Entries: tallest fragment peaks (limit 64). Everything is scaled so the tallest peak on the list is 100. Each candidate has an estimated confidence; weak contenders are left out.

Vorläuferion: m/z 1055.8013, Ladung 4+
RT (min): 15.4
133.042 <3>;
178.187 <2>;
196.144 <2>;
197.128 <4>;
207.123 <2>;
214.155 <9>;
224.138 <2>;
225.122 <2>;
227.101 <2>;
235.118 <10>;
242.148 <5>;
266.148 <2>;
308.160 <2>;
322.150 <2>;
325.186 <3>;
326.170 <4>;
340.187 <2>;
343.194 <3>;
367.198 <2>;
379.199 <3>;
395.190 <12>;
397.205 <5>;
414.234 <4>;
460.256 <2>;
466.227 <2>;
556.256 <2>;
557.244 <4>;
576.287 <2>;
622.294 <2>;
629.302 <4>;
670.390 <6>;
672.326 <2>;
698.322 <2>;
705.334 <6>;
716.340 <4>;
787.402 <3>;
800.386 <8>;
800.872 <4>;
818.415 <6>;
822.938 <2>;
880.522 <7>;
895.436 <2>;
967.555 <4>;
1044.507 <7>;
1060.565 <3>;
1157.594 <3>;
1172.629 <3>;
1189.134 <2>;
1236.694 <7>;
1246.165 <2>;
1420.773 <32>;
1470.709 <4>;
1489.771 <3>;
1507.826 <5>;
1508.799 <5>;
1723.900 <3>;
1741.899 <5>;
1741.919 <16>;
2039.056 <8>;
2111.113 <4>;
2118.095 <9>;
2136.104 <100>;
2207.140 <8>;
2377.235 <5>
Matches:
  QLTAC[Carbamidomethyl]PELPHNVQEILGLAPPAEPHSPSPTASPLPLSPTR 90%
Elemental formula: C187H299N51O58S
Monoisotopic mass: 4219.1736 Da
Precursor error: +0.6 ppm
Explained intensity: 83%
Backbone bonds with an ion: 16 of 39
Measured neutral mass: 4219.176 Da
Labelled peaks:
460.26,y4
670.39,y6
880.52,y8
967.56,y9
1236.69,y12
1420.77,y14
1507.83,y15
822.94,y16^2
1741.92,y17
2039.06,y20
2136.10,y21
2207.14,y22
2377.24,y24
1189.13,y24^2
242.15,b2
343.19,b3
414.23,b4
1723.90,y17-18
2118.10,y21-18
224.14,b2-18
225.12,b2-17
325.19,b3-18
326.17,b3-17
397.21,b4-17
556.26,b5-18
557.24,b5-17
895.44,b8-18
622.29,b11-18^2
672.33,b12-17^2
1470.71,b13-18
800.39,b14-18^2
800.87,b14-17^2
214.16,a2
207.12,internal-PH-28
227.10,internal-PE
235.12,internal-PH
266.15,internal-APP
322.15,internal-PHS
340.19,internal-PEL
395.19,internal-PPAE
576.29,internal-PHNVQ
629.30,internal-PPAEPH
705.33,internal-PHNVQE
133.04,Imm-C(cam)

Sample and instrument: Protease used: trypsin. The mass spectrometer used for acquisition was Orbitrap Fusion Lumos.